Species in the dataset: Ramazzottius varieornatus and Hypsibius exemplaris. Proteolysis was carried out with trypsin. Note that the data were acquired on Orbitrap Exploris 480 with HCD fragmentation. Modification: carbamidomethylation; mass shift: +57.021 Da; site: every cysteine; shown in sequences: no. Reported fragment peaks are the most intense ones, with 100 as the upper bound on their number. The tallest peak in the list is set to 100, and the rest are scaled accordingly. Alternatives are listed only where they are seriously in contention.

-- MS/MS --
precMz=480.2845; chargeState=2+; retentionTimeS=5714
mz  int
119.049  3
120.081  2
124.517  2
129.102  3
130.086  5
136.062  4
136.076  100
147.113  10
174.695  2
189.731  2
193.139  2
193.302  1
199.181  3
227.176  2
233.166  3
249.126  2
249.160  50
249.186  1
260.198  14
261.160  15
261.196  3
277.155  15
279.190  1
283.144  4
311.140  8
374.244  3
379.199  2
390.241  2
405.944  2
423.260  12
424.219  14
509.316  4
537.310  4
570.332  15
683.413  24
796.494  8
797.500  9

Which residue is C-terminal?
K, lysine.

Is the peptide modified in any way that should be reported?
Nope.

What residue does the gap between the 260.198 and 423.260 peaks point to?
Delta = 163.062; match: tyrosine (Y) (residue mass 163.063).

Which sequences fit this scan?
{"YLIFYIK": "secure"}

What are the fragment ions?
immonium F 120.081, y1-H2O 129.102, y1-NH3 130.086, immonium Y 136.076, y1 147.113, int(LI-CO) 199.181, int(LI) 227.176, int(IF-CO) 233.166, a2 249.160, y2 260.198, int(IF) 261.160, b2 277.155, int(FY-CO) 283.144, int(FY) 311.140, int(LIF) 374.244, b3 390.241, y3 423.260, a4 509.316, b4 537.310, y4 570.332, y5 683.413, y6 796.494

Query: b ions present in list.
b2, b3 and b4.

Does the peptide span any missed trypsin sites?
None present.